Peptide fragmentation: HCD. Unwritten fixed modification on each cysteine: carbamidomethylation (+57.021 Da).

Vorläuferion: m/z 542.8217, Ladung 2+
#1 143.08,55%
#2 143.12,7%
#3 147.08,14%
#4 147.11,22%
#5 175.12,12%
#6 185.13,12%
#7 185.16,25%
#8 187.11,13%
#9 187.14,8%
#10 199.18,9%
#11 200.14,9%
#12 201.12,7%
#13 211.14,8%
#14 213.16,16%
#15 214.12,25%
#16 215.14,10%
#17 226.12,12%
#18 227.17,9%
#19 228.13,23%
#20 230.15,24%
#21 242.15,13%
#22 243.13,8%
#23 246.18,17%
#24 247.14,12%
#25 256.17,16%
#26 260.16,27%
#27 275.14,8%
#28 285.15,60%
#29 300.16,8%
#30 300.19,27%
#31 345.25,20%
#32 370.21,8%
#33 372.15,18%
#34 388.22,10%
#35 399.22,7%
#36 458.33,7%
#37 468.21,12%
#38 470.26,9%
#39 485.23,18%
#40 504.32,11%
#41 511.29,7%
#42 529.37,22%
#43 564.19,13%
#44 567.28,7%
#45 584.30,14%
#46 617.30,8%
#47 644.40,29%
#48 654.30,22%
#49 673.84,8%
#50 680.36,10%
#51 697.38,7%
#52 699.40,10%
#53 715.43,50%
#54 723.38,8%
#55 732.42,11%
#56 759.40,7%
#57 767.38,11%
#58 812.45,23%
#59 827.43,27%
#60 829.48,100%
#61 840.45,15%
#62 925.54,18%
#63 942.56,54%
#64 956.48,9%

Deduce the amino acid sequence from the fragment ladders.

A precursor at m/z 542.8217 with charge 2+ means a neutral mass of 1083.629 Da.

y ladder from the C-terminus, baseline water + proton = 19.018:
y1 147.11: +128.09 = K
y2 246.18: +99.07 = V
y3 345.25: +99.07 = V
y4 458.33: +113.08 = L/I
y5 529.37: +71.04 = A
y6 644.40: +115.03 = D
y7 715.43: +71.03 = A
y8 829.48: +114.05 = N
y9 942.56: +113.08 = L/I
Delta mass, final y ion to intact peptide (MH+): 142.08 = tentatively A + A

b ions read from the N-terminal end; the starting point is a proton (1.007):
b 143.08: +142.07 = tentatively A + A
b 256.17: +113.09 = L/I
b 370.21: +114.04 = N

Combined: [gap 142.07]LNADALVVK. These steps give only the mass of each gap. Any L could be I.

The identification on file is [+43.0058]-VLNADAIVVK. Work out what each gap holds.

- [+43.0058]-V: calculated 142.074, observed 142.07
Its calculated mass is 1083.629 Da, and the precursor gives 1083.629.

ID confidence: 0.99
Assigned peaks: b1 143.08, y1 147.11, int AI 185.13, int IV-CO 185.16, int LN-CO 200.14, int IV 213.16, int LN 228.13, y2 246.18, b2 256.17, int DAI 300.16, y3 345.25, b3 370.21, int NADA 372.15, int DAIV 399.22, y4 458.33, y5 529.37, y6 644.40, y7 715.43, y8-NH3 812.45, y8 829.48, y9-NH3 925.54, y9 942.56